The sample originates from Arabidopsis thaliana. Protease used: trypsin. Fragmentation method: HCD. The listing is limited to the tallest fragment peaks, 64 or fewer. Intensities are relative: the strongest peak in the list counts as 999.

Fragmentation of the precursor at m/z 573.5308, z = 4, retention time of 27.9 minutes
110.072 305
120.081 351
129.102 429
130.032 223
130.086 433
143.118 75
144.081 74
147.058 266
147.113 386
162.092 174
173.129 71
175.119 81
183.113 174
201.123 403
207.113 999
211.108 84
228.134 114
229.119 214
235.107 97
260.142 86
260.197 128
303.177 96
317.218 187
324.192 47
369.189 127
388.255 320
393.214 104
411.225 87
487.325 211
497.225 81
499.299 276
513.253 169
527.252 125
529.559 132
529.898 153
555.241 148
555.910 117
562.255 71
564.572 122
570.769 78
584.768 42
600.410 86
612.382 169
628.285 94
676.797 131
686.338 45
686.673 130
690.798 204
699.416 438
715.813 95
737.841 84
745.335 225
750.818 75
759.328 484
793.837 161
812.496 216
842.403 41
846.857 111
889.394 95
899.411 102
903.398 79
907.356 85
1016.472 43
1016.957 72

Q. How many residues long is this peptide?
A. A total of 20 residues.

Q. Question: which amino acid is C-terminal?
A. K (lysine).

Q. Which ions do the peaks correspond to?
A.
* 110.072 = immonium H
* 120.081 = immonium F
* 129.102 = y1-H2O
* 130.086 = y1-NH3
* 147.113 = y1
* 207.113 = a2
* 228.134 = int VAG
* 235.107 = b2
* 260.197 = y2
* 317.218 = y3
* 369.189 = int DRP
* 388.255 = y4
* 487.325 = y5
* 564.572 = b14+++
* 600.410 = y6
* 686.338 = y18+++
* 690.798 = b12++
* 750.818 = b13-NH3++
* 759.328 = b13++
* 907.356 = b8

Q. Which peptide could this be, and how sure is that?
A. SFDDGNRDRPYGHC[Propionamide]LVAGLK (90%)

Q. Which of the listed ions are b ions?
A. b2, b8, b12, b13 and b14.

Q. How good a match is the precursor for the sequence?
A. Using the theoretical m/z of 573.5301, one obtains an error of +1.2 ppm.

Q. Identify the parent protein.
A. Large ribosomal subunit protein eL27x (RPL27C, P51419), residues 28 to 47; number of other genes with the same peptide: 1.